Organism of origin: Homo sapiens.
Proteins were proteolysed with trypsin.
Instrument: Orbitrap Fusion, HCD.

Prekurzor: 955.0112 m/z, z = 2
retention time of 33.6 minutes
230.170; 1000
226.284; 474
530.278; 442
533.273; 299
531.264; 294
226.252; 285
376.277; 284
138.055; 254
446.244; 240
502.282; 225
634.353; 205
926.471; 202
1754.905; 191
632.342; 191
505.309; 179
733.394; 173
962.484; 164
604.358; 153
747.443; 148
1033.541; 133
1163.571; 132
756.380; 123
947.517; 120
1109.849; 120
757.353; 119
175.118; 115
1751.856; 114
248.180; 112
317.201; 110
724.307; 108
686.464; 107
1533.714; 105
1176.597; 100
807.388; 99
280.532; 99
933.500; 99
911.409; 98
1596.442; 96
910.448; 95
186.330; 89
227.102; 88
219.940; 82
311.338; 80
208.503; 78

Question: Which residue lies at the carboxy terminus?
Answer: K = lysine.

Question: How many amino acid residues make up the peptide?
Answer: Number of residues: 13.

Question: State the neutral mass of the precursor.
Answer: The calculation (m/z − 1.00728) × 2 returns 1908.008 Da.

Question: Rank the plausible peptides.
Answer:
1. [TMT6plex]-SESVTTQAELEEK[TMT6plex] | 99%

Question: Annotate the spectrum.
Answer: 230.170 [whole tag] | 533.273 [b3] | 376.277 [y1] | 446.244 [b2] | 634.353 [y3] | 632.342 [b4] | 505.309 [y2] | 733.394 [b5] | 962.484 [b7] | 747.443 [y4] | 1033.541 [b8] | 947.517 [y6] | 317.201 [b1]